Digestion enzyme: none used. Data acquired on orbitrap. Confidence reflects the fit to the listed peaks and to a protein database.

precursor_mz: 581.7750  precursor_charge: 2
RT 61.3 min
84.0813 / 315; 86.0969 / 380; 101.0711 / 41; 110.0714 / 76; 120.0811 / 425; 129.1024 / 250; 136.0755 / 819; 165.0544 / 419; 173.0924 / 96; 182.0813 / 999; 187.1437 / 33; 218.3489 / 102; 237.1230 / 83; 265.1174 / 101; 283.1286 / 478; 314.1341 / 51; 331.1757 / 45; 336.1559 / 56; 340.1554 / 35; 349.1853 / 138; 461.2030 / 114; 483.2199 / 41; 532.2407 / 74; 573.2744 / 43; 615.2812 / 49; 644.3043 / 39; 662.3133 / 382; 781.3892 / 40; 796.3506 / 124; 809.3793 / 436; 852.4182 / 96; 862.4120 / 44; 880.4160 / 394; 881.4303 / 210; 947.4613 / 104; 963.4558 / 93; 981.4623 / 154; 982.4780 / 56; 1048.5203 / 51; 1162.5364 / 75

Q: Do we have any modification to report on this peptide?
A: The answer is no.

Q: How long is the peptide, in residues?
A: 10 amino acid residues.

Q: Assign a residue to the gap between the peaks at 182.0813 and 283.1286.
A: For a gap of 101.0473, the match is threonine (T), with residue mass 101.0477.

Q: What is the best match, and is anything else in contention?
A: KGYPSEFATY (firm, 99%)

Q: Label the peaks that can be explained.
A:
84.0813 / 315 K-NH3 immonium; 86.0969 / 380 ?; 101.0711 / 41 ?; 110.0714 / 76 ?; 120.0811 / 425 F immonium; 129.1024 / 250 ?; 136.0755 / 819 Y immonium; 165.0544 / 419 ?; 173.0924 / 96 int AT; 182.0813 / 999 y1; 187.1437 / 33 ?; 218.3489 / 102 ?; 237.1230 / 83 ?; 265.1174 / 101 y2-H2O; 283.1286 / 478 y2; 314.1341 / 51 int PSE; 331.1757 / 45 b3-H2O; 336.1559 / 56 y3-H2O; 340.1554 / 35 ?; 349.1853 / 138 b3; 461.2030 / 114 int PSEF; 483.2199 / 41 y4-H2O; 532.2407 / 74 int PSEFA; 573.2744 / 43 ?; 615.2812 / 49 ?; 644.3043 / 39 b6-H2O; 662.3133 / 382 b6; 781.3892 / 40 a7; 796.3506 / 124 y7-H2O; 809.3793 / 436 b7; 852.4182 / 96 a8; 862.4120 / 44 b8-H2O; 880.4160 / 394 b8; 881.4303 / 210 ?; 947.4613 / 104 ?; 963.4558 / 93 b9-H2O; 981.4623 / 154 b9; 982.4780 / 56 ?; 1048.5203 / 51 ?; 1162.5364 / 75 parent

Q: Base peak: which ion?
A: mz=182.0813; ion=y1; description=the last residue (Y), charge 1+

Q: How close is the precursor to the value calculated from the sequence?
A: Expected m/z 581.7744; deviation +1.0 ppm.